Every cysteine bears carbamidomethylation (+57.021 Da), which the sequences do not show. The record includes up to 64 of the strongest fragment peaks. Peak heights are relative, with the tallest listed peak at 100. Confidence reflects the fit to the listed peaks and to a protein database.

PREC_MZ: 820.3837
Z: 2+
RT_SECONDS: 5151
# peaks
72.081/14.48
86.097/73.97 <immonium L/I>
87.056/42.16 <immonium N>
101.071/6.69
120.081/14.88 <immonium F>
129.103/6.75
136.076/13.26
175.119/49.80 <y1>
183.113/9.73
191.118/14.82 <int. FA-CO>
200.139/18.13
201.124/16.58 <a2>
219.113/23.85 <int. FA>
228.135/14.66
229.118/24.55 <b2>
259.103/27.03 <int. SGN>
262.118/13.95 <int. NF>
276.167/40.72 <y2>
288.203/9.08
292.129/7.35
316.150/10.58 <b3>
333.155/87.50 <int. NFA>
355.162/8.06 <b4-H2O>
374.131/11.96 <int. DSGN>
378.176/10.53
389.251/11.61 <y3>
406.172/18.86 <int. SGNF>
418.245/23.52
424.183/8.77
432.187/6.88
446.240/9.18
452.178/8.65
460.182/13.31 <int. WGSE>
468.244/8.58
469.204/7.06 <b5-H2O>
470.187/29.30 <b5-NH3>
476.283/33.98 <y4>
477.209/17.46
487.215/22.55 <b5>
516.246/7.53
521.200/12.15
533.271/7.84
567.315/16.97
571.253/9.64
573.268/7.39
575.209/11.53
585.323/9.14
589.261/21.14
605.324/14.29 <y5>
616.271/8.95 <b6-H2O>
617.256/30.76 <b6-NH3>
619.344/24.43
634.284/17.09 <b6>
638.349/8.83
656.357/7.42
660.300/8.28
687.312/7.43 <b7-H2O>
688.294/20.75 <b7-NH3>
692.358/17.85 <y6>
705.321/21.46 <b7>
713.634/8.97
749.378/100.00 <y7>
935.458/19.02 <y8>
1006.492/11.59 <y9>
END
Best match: LDSGNFAWGSESITR, probable, 90%
Formula: C71H106N20O25; Theoretical neutral mass: 1638.7638 Da; Mass error: -6.7 ppm; Intensity explained: 71%; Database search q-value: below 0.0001; Observed mass: 1638.753 Da; Stretches of unproven order: L1-D2, G4-N5

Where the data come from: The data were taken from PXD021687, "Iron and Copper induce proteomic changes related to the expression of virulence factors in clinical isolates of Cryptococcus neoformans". Species of origin: Cryptococcus neoformans VNI. Sample details: strain: clinical isolate 2807 (VNI); material: cytoplasmic protein extract of yeast cells; medium: minimal medium. Cleaved with trypsin. The experiment used Q Exactive HF as its mass spectrometer.